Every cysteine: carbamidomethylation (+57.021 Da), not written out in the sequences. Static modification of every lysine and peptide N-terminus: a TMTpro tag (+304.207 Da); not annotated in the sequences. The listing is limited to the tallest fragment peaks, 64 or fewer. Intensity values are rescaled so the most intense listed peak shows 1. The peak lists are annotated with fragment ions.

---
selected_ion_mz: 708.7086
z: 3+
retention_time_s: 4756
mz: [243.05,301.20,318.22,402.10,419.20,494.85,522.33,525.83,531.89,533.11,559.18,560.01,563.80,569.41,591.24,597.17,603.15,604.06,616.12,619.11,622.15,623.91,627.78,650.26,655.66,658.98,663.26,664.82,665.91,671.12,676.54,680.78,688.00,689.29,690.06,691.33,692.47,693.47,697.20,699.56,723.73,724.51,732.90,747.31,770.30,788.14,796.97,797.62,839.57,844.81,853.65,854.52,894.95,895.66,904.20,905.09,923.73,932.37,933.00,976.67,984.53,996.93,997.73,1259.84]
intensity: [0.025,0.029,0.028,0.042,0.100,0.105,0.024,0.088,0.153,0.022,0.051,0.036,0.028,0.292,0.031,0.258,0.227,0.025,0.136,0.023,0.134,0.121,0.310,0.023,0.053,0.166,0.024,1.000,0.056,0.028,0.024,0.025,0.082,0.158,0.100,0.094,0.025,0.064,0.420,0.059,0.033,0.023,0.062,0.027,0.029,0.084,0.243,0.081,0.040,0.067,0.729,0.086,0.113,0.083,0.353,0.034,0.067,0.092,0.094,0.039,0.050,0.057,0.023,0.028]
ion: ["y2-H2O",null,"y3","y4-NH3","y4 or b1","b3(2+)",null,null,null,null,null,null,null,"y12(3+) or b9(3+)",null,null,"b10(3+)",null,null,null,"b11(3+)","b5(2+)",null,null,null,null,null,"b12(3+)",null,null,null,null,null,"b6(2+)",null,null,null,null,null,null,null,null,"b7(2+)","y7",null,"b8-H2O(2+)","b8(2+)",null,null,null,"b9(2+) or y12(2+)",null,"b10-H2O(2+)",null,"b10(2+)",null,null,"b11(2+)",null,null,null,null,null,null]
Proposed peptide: NHKEEMSQLTGQN, very strong, 98%
Modified residues: only the fixed ones
Explained intensity: 54%
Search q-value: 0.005
From protein: Keratin, type I cytoskeletal 9 (KRT9, P35527)
Location: 291-303
Organism: Homo sapiens
Precursor neutral mass: 2123.104 Da
Specificity: one end was not made by the enzyme
Order taken from the database: N1-K3, L9-T10

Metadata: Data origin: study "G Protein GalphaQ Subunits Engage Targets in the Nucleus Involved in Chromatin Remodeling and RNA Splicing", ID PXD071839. Derived from Homo sapiens. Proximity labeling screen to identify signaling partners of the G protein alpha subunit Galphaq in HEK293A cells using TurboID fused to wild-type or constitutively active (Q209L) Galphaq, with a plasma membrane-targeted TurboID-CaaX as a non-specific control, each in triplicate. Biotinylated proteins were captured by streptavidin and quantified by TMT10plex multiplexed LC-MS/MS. The sample: strain: HEK293A; material: cells; extract: streptavidin pulldown of biotinylated proteins; multiplexed conditions: Galphaq(Q209L)-TurboID, Galphaq(wild type)-TurboID, TurboID-CaaX control. enzyme=trypsin. Instrument: Orbitrap Fusion (fragmentation by CID). Low-resolution MS/MS; allow 0.5 m/z on fragment masses.